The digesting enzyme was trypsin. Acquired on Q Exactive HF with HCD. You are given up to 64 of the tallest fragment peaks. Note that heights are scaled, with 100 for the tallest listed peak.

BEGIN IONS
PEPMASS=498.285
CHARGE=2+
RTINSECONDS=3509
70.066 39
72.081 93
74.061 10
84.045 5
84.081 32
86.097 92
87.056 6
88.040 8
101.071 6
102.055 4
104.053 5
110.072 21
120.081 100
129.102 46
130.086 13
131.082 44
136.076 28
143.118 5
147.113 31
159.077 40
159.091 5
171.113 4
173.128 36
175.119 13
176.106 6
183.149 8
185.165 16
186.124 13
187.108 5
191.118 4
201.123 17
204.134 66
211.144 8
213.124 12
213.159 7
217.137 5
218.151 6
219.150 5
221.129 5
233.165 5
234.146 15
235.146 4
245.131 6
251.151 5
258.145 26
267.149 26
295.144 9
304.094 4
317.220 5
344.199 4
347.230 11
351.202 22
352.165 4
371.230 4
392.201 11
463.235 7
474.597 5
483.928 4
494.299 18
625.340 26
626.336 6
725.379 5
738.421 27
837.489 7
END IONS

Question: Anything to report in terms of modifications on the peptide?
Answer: Modifications to report: none.

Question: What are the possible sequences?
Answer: SAVLMFLSK (prob. 99%)

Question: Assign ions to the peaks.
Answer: 72.081 [imm V] | 84.081 [imm K-NH3] | 86.097 [imm L/I] | 104.053 [imm M] | 120.081 [imm F] | 129.102 [y(1)-H2O+] | 130.086 [y(1)-NH3+] | 131.082 [a(2)+] | 143.118 [int. AV-CO] | 147.113 [y(1)+] | 159.077 [b(2)+] | 171.113 [int. AV] | 173.128 [int. LS-CO] | 185.165 [int. VL-CO] | 201.123 [int. LS] | 213.159 [int. VL] | 217.137 [int. LM-CO] | 234.146 [y(2)+] | 245.131 [int. LM] | 258.145 [b(3)+] | 344.199 [int. VLM] | 347.230 [y(3)+] | 371.230 [b(4)+] | 392.201 [int. LMF] | 494.299 [y(4)+] | 625.340 [y(5)+] | 738.421 [y(6)+] | 837.489 [y(7)+]

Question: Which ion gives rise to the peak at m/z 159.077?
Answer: Peak m/z 159.077 -> b(2)+: the first 2 residues (SA), charge 1+.

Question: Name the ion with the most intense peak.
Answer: The ion observed at m/z 120.081 is imm F. It represents the immonium ion of phenylalanine.

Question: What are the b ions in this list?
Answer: b2, b3 and b4.

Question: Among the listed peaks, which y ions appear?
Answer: y1, y2, y3, y4, y5, y6 and y7.